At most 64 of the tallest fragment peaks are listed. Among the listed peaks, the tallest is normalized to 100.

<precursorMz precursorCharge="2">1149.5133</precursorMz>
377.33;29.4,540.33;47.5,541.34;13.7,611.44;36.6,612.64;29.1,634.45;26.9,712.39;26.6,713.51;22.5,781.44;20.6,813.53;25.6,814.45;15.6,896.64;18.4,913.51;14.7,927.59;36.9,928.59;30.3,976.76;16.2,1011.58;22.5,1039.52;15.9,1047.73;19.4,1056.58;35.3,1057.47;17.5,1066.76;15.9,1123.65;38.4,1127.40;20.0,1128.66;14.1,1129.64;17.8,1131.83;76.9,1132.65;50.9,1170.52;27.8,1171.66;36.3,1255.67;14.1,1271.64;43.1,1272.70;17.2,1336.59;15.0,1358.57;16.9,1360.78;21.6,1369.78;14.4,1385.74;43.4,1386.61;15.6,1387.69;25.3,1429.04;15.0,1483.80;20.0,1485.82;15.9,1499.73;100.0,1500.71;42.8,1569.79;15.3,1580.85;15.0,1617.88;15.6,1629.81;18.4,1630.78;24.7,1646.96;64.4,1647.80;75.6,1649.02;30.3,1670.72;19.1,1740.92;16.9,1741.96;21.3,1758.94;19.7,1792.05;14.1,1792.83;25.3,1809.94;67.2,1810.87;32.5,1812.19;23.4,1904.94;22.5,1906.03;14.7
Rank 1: TSAASAYFNNTNENTTAYTEK
Conf.: 99%
Monoisotopic mass: 2297.0084 Da
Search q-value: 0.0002
Precursor neutral mass: 2297.012 Da
Peak assignments:
377.33,y3
540.33,y4
541.34,y4 M+1
611.44,y5
634.45,b7-H2O
712.39,y6
781.44,b8-H2O
813.53,y7
814.45,y7 M+1
896.64,b9-NH3 or y15-H2O(2+)
913.51,b9
927.59,y8
1039.52,y9-NH3
1056.58,y9
1057.47,y9 M+1
1128.66,b11
1170.52,y10
1271.64,y11
1272.70,y11 M+1
1385.74,y12
1386.61,y12 M+1
1485.82,b14
1499.73,y13
1500.71,y13 M+1
1569.79,b15-NH3
1629.81,y14-NH3
1646.96,y14
1647.80,y14 M+1
1670.72,b16-NH3
1740.92,b17-H2O
1758.94,b17
1792.83,y15-NH3
1809.94,y15
1810.87,y15 M+1
1904.94,b18-NH3
1906.03,b18-NH3 M+1

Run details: Species in the dataset: Bathymodiolus thermophilus and Bathymodiolus azoricus. Conditions of this sample: material: gill tissue. Cleaved with trypsin. Low-resolution MS/MS; allow 0.5 m/z on fragment masses.